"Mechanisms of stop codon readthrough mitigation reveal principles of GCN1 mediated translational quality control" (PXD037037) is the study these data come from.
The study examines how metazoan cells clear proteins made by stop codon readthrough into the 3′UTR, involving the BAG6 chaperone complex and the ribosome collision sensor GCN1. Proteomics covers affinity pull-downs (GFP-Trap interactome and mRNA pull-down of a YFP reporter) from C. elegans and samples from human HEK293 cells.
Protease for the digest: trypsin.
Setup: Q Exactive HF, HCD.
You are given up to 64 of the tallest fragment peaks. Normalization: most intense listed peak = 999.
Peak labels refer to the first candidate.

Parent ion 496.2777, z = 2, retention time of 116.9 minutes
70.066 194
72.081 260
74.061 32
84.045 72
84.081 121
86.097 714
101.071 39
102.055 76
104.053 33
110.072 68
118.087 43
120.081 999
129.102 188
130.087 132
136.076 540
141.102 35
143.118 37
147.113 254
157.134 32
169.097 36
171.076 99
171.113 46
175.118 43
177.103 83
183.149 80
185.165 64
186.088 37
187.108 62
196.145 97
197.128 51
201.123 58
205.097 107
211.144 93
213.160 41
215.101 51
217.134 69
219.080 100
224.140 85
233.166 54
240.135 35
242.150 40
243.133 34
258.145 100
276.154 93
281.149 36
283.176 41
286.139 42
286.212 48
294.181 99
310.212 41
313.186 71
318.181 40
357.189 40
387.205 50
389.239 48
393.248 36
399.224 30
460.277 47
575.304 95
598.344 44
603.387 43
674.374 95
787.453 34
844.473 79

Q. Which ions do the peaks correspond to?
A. V immonium 72.081, E-H2O immonium 84.045, K-NH3 immonium 84.081, L/I immonium 86.097, E immonium 102.055, F immonium 120.081, y1-H2O 129.102, y1-NH3 130.087, internal-GL-CO 143.118, y1 147.113, internal-GL 171.113, a2 177.103, internal-LV-CO 185.165, internal-VD-CO 187.108, b2 205.097, internal-LV 213.160, internal-VD 215.101, internal-LE 243.133, y2-H2O 258.145, y2 276.154, internal-VDA 286.139, b3 318.181, y3 389.239, internal-LVDA 399.224, y4 460.277, y5 575.304, y6 674.374, y7 787.453, y8 844.473

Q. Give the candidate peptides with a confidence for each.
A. FGLVDALEK
Confidence: 0.99
Not ruled out: nothing close

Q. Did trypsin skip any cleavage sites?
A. No, none.